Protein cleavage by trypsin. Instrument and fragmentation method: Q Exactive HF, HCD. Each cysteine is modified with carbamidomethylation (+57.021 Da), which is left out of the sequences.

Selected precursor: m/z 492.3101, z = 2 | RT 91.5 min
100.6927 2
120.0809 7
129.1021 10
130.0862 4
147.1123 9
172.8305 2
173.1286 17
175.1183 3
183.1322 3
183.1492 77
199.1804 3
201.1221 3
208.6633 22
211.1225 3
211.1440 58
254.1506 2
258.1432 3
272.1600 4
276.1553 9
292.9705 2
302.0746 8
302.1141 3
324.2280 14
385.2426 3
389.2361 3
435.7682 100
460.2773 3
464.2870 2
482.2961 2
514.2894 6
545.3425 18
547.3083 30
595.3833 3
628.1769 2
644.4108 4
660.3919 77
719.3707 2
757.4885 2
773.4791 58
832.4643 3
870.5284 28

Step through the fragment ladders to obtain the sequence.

A precursor at m/z 492.3101 with charge 2+ means a neutral mass of 982.606 Da.

y fragments, read from the C-terminus, starting with one water and one proton (19.018):
y1 147.1123: +128.0945 = K
y2 276.1553: +129.0430 = E
y3 389.2361: +113.0808 = L/I
y4 460.2773: +71.0412 = A
y5 547.3083: +87.0310 = S
y6 660.3919: +113.0836 = L/I
y7 773.4791: +113.0872 = L/I
y8 870.5284: +97.0493 = P
From the last y ion to the intact peptide (MH+): 113.08 = L/I

b ladder, read from the N-terminal end, beginning with a proton (1.007):
b2 211.1440: +210.1367 = maybe L/I + P; order not shown
b3 324.2280: +113.0840 = L/I
b 595.3833: +271.1553 = an unassigned stretch
Last b ion to MH+ minus water: 370.22 = an unassigned stretch

Match = LPILSALEK, mass (calc.) = 982.606 Da. The masses do not tell L from I, so that choice is not read from the ladders.

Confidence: 0.99
Matched peaks: 147.11 [y1]; 276.16 [y2]; 389.24 [y3]; 460.28 [y4]; 547.31 [y5]; 660.39 [y6]; 773.48 [y7]; 870.53 [y8]; 435.77 [y8++]; 211.14 [b2]; 324.23 [b3]; 595.38 [b6]; 129.10 [y1-H2O]; 130.09 [y1-NH3]; 258.14 [y2-H2O]; 183.15 [a2]; 173.13 [int(LS-CO)]; 201.12 [int(LS)]; 254.15 [int(LSA-H2O)]; 272.16 [int(LSA)]; 385.24 [int(ILSA)]; 482.30 [int(PILSA)]